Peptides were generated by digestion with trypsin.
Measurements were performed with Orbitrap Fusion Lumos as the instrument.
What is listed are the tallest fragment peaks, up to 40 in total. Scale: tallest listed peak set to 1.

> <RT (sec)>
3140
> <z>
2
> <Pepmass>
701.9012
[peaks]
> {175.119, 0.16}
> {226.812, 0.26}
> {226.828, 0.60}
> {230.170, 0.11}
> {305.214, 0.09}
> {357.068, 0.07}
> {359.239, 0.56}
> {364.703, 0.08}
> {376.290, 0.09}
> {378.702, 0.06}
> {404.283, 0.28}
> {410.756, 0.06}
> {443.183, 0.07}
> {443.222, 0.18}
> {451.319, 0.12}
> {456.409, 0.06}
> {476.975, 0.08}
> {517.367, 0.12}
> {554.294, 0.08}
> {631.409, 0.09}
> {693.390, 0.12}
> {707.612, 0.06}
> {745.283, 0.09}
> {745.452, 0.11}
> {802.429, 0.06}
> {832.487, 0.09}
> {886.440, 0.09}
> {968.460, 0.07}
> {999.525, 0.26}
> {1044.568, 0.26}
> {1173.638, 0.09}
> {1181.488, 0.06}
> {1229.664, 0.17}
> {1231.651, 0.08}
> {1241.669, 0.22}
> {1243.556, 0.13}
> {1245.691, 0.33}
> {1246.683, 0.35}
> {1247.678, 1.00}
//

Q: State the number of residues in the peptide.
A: Length: 10 residues.

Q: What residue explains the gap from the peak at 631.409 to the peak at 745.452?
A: The interval measures 114.043 and matches asparagine (N), residue mass 114.043.

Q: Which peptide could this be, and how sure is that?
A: [+304.2071]-VLNNSPDIAR [near certain, 99%]

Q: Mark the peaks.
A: 359.239 = y3; 404.283 = b1; 999.525 = y9; 1044.568 = b7; 175.119 = y1; 517.367 = b2; 693.390 = prec-17^2; 745.452 = b4; 376.290 = a1; 631.409 = b3; 886.440 = y8; 832.487 = b5; 305.214 = tag ion; 554.294 = y5-17

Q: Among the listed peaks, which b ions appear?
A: b1, b2, b3, b4, b5 and b7.